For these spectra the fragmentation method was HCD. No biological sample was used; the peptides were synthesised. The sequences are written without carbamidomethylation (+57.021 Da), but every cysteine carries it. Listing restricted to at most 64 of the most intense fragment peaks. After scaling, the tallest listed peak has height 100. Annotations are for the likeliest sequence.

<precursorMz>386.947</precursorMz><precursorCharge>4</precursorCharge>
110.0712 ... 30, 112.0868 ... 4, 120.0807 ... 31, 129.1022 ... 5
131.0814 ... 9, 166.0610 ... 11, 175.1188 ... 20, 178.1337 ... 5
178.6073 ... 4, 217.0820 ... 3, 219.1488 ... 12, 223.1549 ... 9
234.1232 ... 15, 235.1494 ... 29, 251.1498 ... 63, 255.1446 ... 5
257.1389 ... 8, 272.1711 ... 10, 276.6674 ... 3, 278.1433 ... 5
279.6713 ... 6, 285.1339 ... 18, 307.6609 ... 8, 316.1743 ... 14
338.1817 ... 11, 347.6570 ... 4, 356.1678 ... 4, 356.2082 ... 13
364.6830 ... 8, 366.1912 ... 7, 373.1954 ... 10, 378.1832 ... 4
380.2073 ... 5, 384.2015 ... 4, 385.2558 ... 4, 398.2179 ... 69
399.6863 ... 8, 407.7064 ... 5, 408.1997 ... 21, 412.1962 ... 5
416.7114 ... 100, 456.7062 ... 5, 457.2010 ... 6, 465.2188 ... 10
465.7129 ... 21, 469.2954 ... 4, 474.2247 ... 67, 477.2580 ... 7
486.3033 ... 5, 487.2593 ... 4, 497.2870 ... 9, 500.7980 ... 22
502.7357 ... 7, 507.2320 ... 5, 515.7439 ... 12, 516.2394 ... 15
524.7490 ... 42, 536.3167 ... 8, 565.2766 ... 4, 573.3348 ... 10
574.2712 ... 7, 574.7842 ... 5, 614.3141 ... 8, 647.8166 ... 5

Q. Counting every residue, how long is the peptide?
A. It has 12 residues.

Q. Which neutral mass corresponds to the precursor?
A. Multiplying (m/z − 1.00728) by 4 gives a neutral mass of 1543.759 Da.

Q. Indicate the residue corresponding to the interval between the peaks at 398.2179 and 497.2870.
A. The residue mass of valine (V) is 99.0684, which matches the gap of 99.0691.

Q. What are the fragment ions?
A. 110.0712 (immonium H), 112.0868 (immonium R-NH3), 120.0807 (immonium F), 175.1188 (y1), 217.0820 (TD internal), 223.1549 (a2), 251.1498 (b2), 257.1389 (HF-CO internal), 278.1433 (y6^3), 285.1339 (HF internal), 307.6609 (y4-NH3^2), 316.1743 (y4^2), 338.1817 (y2), 364.6830 (y5-NH3^2), 373.1954 (y5^2), 380.2073 (b3-H2O), 384.2015 (HFV internal), 398.2179 (b3), 407.7064 (y6-H2O^2), 408.1997 (y6-NH3^2), 416.7114 (y6^2), 465.2188 (y7-H2O^2), 465.7129 (y7-NH3^2), 474.2247 (y7^2), 477.2580 (y3-NH3), 497.2870 (b4), 515.7439 (y8-H2O^2), 516.2394 (y8-NH3^2), 524.7490 (y8^2), 565.2766 (y9-H2O^2), 614.3141 (y4-NH3), 647.8166 (y10^2)

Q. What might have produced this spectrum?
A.
1. LHFVTDSNHRYR (99%)

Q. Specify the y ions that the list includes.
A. y1, y2, y4, y5, y6, y7, y8 and y10.